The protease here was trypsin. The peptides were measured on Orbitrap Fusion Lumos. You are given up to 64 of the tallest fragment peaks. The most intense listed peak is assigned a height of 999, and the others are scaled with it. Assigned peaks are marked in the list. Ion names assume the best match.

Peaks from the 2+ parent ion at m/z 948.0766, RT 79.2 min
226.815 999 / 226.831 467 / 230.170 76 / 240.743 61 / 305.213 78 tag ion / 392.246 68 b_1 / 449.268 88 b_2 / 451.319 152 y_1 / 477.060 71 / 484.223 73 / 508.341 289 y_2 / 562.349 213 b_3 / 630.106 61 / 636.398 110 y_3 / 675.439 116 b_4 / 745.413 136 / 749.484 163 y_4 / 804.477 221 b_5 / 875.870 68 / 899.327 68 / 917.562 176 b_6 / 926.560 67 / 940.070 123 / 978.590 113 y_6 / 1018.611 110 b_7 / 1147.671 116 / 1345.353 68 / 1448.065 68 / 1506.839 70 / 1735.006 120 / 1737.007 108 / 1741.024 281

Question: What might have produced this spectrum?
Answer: [+304.2071]-SGLLEITQLQGK[+304.2071] - very high, 99%

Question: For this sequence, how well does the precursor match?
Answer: Computed m/z 948.0765, giving +0.1 ppm error.

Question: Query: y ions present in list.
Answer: y1, y2, y3, y4 and y6.

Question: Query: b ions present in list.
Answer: b1, b2, b3, b4, b5, b6 and b7.

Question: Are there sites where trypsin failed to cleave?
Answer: Missed cleavages: none.